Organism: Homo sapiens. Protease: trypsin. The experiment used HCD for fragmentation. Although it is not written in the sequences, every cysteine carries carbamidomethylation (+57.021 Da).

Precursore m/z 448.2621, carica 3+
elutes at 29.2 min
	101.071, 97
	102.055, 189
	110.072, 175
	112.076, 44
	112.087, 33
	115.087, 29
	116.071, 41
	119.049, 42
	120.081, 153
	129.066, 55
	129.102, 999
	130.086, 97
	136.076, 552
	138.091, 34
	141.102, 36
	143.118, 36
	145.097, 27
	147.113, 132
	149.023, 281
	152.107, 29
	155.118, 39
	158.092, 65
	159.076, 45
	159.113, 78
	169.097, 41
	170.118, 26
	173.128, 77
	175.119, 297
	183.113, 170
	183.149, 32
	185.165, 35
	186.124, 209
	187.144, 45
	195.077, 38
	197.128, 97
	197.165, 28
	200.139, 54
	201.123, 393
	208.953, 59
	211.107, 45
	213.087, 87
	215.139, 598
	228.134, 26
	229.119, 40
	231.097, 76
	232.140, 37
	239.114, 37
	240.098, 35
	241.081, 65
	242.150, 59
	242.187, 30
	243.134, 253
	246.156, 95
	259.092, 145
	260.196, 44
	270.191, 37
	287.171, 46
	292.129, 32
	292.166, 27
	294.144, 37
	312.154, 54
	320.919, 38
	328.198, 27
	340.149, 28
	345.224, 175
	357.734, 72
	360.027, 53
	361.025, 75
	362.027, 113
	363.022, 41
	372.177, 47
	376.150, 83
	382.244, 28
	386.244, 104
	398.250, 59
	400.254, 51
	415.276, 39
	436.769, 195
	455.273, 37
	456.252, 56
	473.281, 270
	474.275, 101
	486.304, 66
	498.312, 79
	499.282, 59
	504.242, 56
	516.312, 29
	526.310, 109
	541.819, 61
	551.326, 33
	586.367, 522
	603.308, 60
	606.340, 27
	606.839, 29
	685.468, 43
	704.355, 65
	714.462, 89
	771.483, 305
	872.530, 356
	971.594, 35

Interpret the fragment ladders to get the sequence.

Precursor m/z 448.2621 at 3+ works out to 1341.764 Da neutral mass.

y series, C-terminal residue first, counted from water plus a proton (19.018):
y1 175.119: +156.101 = R
y2 246.156: +71.037 = A
y3 345.224: +99.068 = V
y4 473.281: +128.057 = Q
y5 586.367: +113.086 = L/I
y6 714.462: +128.095 = K
y7 771.483: +57.021 = G
y8 872.530: +101.047 = T
y9 971.594: +99.064 = V
Between the last y ion and the whole peptide (MH+): 371.18 = a gap that this step does not resolve

The b series goes from the N-terminus, and its starting value is a proton (1.007):
b2 243.134: +242.127 = a gap (could be E + L/I, or K + N, in either order)
b3 372.177: +129.043 = E

What the steps support is <242.127>EVTGKLQVAR; they leave the rest open. L is written for L/I.

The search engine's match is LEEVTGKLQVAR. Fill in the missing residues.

242.127 Da is LE, whose residues add up to 242.127.
Its calculated mass is 1341.762 Da, and the precursor gives 1341.764.

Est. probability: 0.99
Peak annotations:
* 101.071 = imm. Q
* 102.055 = imm. E
* 112.087 = imm. R-NH3
* 158.092 = y1-NH3+
* 175.119 = y1+
* 215.139 = a2+
* 243.134 = b2+
* 246.156 = y2+
* 287.171 = internal TGK
* 328.198 = y3-NH3+
* 345.224 = y3+
* 357.734 = y6++
* 372.177 = b3+
* 386.244 = y7++
* 400.254 = internal TGKL
* 436.769 = y8++
* 455.273 = y4-H2O+
* 456.252 = y4-NH3+
* 473.281 = y4+
* 486.304 = y9++
* 541.819 = y10-H2O++
* 586.367 = y5+
* 606.340 = y11-H2O++
* 606.839 = y11-H2O++ iso1
* 714.462 = y6+
* 771.483 = y7+
* 872.530 = y8+
* 971.594 = y9+